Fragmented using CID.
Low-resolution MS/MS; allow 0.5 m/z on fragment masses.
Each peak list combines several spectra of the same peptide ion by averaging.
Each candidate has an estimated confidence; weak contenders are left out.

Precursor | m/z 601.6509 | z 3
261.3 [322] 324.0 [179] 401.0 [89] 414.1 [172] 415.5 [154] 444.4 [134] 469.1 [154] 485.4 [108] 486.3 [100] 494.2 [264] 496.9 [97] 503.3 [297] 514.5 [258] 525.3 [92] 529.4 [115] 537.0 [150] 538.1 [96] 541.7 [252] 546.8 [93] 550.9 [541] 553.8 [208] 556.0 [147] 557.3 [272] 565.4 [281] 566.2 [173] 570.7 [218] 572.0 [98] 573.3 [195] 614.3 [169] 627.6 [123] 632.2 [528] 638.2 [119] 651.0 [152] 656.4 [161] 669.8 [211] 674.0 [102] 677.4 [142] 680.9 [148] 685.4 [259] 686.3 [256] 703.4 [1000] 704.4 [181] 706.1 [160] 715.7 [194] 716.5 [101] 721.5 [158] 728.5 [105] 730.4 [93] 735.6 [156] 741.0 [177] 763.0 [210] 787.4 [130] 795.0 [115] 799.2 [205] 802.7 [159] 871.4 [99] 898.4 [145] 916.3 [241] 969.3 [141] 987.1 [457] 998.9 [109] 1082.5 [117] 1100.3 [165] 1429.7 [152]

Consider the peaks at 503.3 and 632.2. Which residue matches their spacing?
That is a gap of 128.9, so it matches glutamate (E) (residue mass 129.0).

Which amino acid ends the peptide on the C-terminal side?
K = lysine.

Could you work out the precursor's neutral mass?
1801.931 Da, found by subtracting 1.00728 from the m/z and multiplying the difference by 3.

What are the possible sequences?
VDSATSILEALAEELNK
Assignment confidence: secure

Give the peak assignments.
y2 261.3; y4 503.3; y5 632.2; y6 703.4; y8^2 444.4; y10^2 565.4; y15^2 795.0; b8 787.4; b9 916.3; b10^2 494.2; b11^2 550.9; b13^2 651.0; b14 1429.7; y5-18 614.3; y6-18 685.4; b9-18 898.4; b11-18 1082.5; b15-18^2 763.0; y12-18^2 or b7-18 656.4; y13^2 or b14^2 715.7; y6 iso1 704.4

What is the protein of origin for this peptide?
Autophagy-related protein 17 (atg17, O42651), residues 249 to 265.